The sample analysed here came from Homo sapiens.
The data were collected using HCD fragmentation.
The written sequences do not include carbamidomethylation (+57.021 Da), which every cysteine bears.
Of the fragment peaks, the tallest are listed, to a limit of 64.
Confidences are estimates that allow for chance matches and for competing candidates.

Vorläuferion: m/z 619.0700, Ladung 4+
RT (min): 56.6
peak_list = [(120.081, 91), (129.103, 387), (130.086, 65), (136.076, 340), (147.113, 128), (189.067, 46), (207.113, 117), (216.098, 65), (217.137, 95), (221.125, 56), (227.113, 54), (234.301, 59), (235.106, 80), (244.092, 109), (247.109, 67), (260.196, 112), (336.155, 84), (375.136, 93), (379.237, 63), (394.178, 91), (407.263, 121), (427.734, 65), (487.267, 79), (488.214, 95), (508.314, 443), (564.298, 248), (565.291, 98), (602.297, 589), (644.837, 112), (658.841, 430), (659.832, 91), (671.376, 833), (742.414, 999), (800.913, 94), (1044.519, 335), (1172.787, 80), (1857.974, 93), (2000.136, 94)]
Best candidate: KNMLDKVNEMIIGGGMAYTFLK
Est. probability: 99%
Molecular formula: C110H181N27O31S3 | Precursor mass error: -2.8 ppm | Share of listed intensity explained: 81% | Bond coverage: 11 of 21 | Precursor neutral mass: 2472.251 Da | Residues whose order the peaks leave open: K1-L4, K6-I11
Ion assignments:
120.08 F immonium
129.10 y1-H2O
130.09 y1-NH3
136.08 Y immonium
147.11 y1
189.07 internal GM
207.11 internal AY-CO
216.10 internal NE-CO
235.11 internal AY
244.09 internal NE
260.20 y2
336.16 internal AYT
375.14 internal NEM
407.26 y3
487.27 b4
488.21 internal NEMI
508.31 y4
602.30 b5
658.84 b11++
671.38 y5
742.41 y6
800.91 b15++
1044.52 y10